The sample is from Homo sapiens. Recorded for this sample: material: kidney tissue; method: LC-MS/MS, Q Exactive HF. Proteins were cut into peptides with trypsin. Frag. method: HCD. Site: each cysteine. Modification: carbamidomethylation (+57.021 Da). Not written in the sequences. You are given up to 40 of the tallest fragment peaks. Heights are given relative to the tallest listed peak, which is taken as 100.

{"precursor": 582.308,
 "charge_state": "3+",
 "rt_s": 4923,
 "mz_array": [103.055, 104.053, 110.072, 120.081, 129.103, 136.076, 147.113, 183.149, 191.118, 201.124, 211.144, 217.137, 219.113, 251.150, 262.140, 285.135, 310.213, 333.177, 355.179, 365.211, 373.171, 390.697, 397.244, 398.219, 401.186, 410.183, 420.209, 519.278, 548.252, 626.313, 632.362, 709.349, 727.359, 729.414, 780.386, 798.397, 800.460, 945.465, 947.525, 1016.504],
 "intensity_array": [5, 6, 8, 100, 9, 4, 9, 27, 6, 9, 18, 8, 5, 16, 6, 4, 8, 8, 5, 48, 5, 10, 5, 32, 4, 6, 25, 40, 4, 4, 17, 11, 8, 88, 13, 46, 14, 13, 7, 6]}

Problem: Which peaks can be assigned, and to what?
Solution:
y1	147.113
y2	262.140
y3	333.177
y4	420.209
y5	519.278
y6	632.362
y7	729.414
y7++	365.211
y8	800.460
y9	947.525
b2	251.150
b3	398.219
b5	626.313
b6	727.359
b7	798.397
b8	945.465
b9	1016.504
y1-H2O	129.103
b6-H2O	709.349
b6-H2O++	355.179
b7-H2O	780.386
b7-H2O++	390.697
int PI-CO	183.149
int AF-CO	191.118
int PI	211.144
int AF	219.113
int HF	285.135
int PIV	310.213
int VSAD	373.171
int PIVS	397.244
int PMTA	401.186
int PMTAF	548.252
immonium M	104.053
immonium H	110.072
immonium F	120.081

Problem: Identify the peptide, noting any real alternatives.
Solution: IHFPMTAFAPIVSADK
Conf.: very strong

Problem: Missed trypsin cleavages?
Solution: None were missed.

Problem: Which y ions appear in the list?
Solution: y1, y2, y3, y4, y5, y6, y7, y8 and y9.

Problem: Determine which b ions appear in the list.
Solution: b2, b3, b5, b6, b7, b8 and b9.